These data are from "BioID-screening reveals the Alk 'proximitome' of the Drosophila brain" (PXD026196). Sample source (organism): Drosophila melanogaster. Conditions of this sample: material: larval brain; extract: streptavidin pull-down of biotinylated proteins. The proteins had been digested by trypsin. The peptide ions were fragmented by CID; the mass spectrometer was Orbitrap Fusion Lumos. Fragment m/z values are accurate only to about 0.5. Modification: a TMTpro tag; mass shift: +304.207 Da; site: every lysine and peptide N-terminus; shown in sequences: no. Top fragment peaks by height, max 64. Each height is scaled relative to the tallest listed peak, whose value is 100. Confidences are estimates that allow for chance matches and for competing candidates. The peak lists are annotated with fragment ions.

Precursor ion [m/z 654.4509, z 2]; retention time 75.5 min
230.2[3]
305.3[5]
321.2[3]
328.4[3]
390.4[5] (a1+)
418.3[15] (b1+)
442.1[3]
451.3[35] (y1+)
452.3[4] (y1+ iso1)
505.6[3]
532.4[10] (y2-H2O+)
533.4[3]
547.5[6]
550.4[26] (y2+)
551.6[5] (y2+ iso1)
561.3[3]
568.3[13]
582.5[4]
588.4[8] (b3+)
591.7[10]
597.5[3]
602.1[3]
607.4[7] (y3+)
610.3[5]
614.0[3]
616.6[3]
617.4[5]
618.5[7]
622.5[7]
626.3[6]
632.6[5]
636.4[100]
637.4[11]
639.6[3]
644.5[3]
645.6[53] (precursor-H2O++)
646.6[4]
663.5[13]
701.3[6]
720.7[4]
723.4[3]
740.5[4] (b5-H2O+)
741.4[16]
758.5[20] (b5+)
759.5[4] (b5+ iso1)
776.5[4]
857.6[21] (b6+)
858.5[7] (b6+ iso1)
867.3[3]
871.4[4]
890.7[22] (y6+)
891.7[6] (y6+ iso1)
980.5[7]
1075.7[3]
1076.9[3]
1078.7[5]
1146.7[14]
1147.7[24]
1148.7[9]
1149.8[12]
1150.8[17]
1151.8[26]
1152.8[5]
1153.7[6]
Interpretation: LGLIGVK, 95%
Modifications: only the fixed ones; Chemical formula: C49[13C]14H112N10[15N]4O14; Monoisotopic mass: 1306.8834 Da; Matched intensity: 38%; Bonds covered: 5 of 6; Order taken from the database: G2-L3